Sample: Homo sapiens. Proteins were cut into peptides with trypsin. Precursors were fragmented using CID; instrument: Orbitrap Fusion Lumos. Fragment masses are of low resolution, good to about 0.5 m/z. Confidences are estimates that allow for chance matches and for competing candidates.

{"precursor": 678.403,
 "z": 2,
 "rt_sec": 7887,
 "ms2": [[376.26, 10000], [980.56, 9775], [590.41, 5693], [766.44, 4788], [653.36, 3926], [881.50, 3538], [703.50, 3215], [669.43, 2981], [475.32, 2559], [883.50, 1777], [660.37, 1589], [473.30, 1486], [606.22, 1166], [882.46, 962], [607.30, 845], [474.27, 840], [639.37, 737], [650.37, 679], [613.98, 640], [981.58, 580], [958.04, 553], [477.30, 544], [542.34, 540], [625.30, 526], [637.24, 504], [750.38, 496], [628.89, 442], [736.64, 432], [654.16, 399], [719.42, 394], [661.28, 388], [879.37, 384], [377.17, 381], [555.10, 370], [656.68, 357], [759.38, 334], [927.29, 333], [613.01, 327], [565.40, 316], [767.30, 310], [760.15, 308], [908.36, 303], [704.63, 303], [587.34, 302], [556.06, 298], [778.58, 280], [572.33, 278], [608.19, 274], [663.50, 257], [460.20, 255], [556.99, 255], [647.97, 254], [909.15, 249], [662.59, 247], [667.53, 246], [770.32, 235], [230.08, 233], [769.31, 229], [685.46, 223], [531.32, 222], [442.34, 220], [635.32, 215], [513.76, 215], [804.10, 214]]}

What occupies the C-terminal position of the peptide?
Lysine, symbol K.

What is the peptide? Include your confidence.
[TMT6plex]-FM[Oxidation]IELTK[TMT6plex]
Estimated probability: 90%

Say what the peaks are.
376.26 y1+
477.30 y2+
590.41 y3+
669.43 parent-H2O++
719.42 y4+
766.44 b4+
767.30 b4+ M+1
980.56 b6+
981.58 b6+ M+1

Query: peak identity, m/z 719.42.
The m/z 719.42 peak is y4+, meaning the last 4 residues (ELTK), charge 1+.